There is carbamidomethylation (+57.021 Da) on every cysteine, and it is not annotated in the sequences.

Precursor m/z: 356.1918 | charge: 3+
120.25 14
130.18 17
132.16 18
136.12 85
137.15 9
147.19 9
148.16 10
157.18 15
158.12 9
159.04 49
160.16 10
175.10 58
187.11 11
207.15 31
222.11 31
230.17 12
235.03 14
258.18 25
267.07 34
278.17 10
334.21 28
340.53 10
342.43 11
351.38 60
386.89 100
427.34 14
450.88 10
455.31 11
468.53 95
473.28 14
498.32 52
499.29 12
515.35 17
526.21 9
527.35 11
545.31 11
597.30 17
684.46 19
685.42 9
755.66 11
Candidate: MYAWAIRR
Estimated probability: 0.99
Elemental formula: C49H75N15O10S
Calculated monoisotopic mass: 1065.5542 Da
Precursor error: -0.6 ppm
From protein: Alcohol dehydrogenase (adhA, Q49134)
Protein positions: 35-42
Organism: Methylorubrum extorquens
Stretches of unproven order: A5-R7
Marked peaks: 136.12 is imm. Y | 159.04 is imm. W | 175.10 is y1 | 258.18 is y4++ or y6+++ | 267.07 is a2 | 351.38 is y5++ | 386.89 is y6++ | 427.34 is y3-NH3 | 468.53 is y7++ | 515.35 is y4

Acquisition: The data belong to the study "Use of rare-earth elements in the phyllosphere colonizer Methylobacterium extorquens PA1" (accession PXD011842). Sample species: Methylorubrum extorquens PA1. Protease for the digest: trypsin. Mass spectrometer Orbitrap Fusion, fragmentation HCD. Fragment tolerance: 0.5 m/z.